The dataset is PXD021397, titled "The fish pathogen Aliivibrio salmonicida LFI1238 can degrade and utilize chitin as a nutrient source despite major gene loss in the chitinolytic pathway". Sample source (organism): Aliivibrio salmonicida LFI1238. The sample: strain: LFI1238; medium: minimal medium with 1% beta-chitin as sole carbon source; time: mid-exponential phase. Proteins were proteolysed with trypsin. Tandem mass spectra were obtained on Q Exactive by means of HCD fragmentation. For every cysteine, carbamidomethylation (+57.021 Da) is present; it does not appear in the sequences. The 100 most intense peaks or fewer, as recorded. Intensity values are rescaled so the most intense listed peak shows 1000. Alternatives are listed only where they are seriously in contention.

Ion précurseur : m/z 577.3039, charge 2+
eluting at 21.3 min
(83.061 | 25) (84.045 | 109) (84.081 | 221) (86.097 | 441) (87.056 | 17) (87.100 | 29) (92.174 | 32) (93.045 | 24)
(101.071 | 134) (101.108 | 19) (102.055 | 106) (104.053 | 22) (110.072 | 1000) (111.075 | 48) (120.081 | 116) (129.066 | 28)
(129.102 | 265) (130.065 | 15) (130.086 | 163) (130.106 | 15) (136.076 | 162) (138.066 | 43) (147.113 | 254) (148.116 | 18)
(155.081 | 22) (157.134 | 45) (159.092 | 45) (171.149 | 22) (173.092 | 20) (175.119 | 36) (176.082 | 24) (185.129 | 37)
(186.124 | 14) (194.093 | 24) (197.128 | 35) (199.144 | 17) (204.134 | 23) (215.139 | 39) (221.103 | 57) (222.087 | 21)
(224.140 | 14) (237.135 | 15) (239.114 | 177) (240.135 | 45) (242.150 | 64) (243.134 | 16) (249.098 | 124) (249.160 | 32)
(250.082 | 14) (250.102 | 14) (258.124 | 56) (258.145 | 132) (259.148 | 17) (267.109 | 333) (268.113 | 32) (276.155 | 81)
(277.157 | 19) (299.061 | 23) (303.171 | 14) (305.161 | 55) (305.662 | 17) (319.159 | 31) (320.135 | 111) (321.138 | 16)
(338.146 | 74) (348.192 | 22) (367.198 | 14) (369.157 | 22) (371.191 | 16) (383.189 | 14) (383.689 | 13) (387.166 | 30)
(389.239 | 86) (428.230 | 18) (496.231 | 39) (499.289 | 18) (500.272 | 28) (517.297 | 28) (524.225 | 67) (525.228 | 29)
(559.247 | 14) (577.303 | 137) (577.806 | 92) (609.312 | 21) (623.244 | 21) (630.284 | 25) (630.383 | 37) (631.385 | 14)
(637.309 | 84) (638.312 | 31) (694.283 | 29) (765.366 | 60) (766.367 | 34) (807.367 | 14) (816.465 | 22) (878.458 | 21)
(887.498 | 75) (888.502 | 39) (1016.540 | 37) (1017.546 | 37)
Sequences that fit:
1. HEAWIQLEK | very strong, 99%
PTMs: none
Elemental formula: C53H80N14O15
Mass error: +0.4 ppm
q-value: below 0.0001
Protein: 30S ribosomal protein S1 (rpsA, B6EIY0)
Species: Aliivibrio salmonicida
Neutral mass: 1152.593 Da
Stretches of unproven order: none
Marked peaks:
147.113: y1
276.155: y2
389.239: y3
517.297: y4
630.383: y5
816.465: y6
887.498: y7
1016.540: y8
267.109: b2
338.146: b3
524.225: b4
637.309: b5
319.159: b5++
765.366: b6
383.189: b6++
878.458: b7
129.102: y1-H2O
130.086: y1-NH3
258.145: y2-H2O
499.289: y4-H2O
500.272: y4-NH3
249.098: b2-H2O
320.135: b3-H2O
239.114: a2
496.231: a4
609.312: a5
577.303: precursor++
215.139: internal LE-CO
242.150: internal IQ
243.134: internal LE
258.124: internal AW
369.157: internal EAW-H2O
371.191: internal QLE
387.166: internal EAW
428.230: internal WIQ
84.045: imm E-H2O
84.081: imm K-NH3
86.097: imm L/I
101.071: imm Q
101.108: imm K
102.055: imm E
110.072: imm H
159.092: imm W
87.100: imm L/I iso1
111.075: imm H iso1
130.106: y1-H2O iso1
148.116: y1 iso1
250.102: b2-H2O iso1
259.148: y2-H2O iso1
268.113: b2 iso1
277.157: y2 iso1
321.138: b3-H2O iso1
383.689: b6++ iso1
525.228: b4 iso1
577.806: precursor++ iso1
631.385: y5 iso1
638.312: b5 iso1
766.367: b6 iso1
888.502: y7 iso1
1017.546: y8 iso1